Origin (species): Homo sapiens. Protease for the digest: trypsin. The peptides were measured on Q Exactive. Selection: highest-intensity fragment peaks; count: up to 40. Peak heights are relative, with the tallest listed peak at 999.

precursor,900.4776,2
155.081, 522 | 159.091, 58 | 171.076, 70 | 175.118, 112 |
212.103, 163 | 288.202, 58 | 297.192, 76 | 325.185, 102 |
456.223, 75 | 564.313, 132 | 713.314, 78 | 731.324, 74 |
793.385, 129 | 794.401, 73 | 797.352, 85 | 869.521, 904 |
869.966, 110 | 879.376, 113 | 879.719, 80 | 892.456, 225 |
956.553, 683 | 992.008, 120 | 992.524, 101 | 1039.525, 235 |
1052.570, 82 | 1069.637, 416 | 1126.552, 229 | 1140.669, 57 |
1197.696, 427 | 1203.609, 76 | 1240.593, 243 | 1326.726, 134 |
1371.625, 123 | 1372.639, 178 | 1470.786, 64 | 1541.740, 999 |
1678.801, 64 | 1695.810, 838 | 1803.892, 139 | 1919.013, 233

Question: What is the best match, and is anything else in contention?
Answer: DTLGSEGALSPGGVASLLR
Assignment confidence: firm

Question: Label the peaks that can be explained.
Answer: 175.12 = y1, 212.10 = PGG internal, 288.20 = y2, 713.31 = b8-H2O, 731.32 = b8, 869.52 = y9, 956.55 = y10, 1069.64 = y11, 1140.67 = y12, 1197.70 = y13, 1326.73 = y14, 1470.79 = y16

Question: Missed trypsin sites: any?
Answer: None were missed.